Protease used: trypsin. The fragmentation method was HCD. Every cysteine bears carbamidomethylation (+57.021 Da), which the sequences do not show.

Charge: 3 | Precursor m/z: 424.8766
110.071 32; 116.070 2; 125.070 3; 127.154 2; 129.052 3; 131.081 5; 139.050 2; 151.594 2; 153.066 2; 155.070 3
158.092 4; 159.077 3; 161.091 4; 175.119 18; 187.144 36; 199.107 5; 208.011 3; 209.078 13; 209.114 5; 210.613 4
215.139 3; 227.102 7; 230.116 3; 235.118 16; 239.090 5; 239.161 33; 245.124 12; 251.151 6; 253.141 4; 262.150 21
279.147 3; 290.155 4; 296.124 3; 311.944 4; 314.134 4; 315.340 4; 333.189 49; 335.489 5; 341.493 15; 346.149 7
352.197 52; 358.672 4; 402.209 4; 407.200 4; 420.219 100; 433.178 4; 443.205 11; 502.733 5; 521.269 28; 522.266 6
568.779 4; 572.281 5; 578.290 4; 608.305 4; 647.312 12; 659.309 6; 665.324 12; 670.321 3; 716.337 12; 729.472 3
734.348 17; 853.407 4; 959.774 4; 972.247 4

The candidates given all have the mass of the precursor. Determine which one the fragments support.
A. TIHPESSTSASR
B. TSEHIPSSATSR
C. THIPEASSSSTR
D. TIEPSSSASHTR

A; TIHPESSTSASR.

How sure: almost certain, 99%
Marked peaks: 420.22 (y(4)); 352.20 (b(3)); 333.19 (y(3)); 187.14 (a(2)); 110.07 (immonium H); 521.27 (y(5)); 262.15 (y(2)); 175.12 (y(1)); 734.35 (b(7)-H2O); 235.12 (internal-HP); 245.12 (y(2)-NH3); 665.32 (b(6)); 647.31 (b(6)-H2O); 227.10 (internal-PE); 251.15 (internal-IH); 131.08 (internal-SA-CO); 199.11 (internal-PE-CO); 853.41 (b(8)); 578.29 (b(5)); 314.13 (internal-PES); 402.21 (y(4)-H2O); 210.61 (y(4)(2+)); 158.09 (y(1)-NH3); 215.14 (b(2)); 159.08 (internal-SA); 296.12 (internal-PES-H2O)